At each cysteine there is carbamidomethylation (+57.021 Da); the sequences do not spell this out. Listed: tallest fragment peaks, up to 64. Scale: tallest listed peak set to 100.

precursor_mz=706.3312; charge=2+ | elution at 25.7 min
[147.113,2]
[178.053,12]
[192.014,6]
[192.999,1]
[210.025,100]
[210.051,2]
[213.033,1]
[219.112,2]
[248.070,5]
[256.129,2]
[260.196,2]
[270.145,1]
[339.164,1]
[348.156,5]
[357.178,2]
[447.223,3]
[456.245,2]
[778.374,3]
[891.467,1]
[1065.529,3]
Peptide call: SCVSSLGVETNMK, high, 90%
PTMs: only the fixed ones | Monoisotopic mass: 1410.6483 Da | Precursor mass error: -0.3 ppm | Share of listed intensity explained: 8% | Order not shown by the fragments: S1-C2, G7-M12
Peaks accounted for:
147.113: y1+
778.374: y7+
891.467: y8+
1065.529: y10+
248.070: b2+

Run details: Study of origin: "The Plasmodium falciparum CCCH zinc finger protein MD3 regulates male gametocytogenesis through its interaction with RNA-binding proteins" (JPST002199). Sample details: organism: Plasmodium falciparum. Enzymatic digestion was performed using trypsin. Tandem mass spectra were obtained by HCD.